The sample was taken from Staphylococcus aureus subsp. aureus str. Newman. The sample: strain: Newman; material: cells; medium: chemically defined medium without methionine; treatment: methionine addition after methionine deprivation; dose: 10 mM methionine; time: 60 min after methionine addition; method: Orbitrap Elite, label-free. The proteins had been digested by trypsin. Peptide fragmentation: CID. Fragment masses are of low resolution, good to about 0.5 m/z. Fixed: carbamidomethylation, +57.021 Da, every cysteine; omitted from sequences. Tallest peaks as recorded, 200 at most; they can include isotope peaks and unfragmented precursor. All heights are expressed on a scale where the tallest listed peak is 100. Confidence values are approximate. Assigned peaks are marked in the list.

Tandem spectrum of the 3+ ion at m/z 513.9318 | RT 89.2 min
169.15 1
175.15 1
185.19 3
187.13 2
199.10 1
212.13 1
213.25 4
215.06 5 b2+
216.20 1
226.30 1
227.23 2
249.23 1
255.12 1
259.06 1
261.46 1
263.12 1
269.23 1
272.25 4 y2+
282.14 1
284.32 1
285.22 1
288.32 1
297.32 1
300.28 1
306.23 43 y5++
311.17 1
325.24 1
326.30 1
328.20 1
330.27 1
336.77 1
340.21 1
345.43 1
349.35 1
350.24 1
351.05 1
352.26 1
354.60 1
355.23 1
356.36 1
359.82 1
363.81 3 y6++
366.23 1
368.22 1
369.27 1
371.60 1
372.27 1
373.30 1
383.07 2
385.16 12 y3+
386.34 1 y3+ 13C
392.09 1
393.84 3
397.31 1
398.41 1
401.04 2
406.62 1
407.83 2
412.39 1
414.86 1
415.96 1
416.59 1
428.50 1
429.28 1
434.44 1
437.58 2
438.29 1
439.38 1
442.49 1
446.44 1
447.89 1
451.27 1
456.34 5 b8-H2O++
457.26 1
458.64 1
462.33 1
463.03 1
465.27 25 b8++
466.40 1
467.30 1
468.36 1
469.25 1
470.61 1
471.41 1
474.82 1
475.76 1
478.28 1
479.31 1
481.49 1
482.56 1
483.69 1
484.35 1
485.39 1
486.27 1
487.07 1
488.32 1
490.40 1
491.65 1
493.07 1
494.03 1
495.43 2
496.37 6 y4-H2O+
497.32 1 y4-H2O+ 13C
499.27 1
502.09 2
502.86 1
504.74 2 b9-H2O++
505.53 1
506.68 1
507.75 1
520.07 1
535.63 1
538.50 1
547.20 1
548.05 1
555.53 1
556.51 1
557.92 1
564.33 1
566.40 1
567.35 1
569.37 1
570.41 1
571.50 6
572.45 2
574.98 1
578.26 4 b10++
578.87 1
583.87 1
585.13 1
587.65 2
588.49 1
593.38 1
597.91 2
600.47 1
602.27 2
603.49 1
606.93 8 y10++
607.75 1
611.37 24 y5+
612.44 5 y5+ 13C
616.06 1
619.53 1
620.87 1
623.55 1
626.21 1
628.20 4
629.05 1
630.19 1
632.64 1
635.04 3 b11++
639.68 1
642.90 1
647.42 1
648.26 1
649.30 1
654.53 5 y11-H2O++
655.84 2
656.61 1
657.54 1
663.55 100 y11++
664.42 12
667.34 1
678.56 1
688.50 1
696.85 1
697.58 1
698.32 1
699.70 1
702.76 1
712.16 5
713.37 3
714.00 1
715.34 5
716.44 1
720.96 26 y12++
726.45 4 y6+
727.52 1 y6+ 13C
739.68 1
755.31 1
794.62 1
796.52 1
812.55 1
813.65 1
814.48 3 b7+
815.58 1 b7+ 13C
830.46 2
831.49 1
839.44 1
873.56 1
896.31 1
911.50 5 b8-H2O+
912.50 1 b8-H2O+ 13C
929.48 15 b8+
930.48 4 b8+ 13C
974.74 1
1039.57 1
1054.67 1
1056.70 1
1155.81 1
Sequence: VDLTHTFDPEIPR [99%]
PTMs: none
Chemical formula: C69H106N18O22
Monoisotopic mass: 1538.7729 Da
Precursor error: +0.4 ppm
Bonds covered: 7 of 12
Source protein: Uncharacterized protein (NWMN_0347, A0A0H3K6W6)
Location: 19-31
Species: Staphylococcus aureus
Measured neutral mass: 1538.774 Da
Stretches of unproven order: T4-F7, P9-E10, P12-R13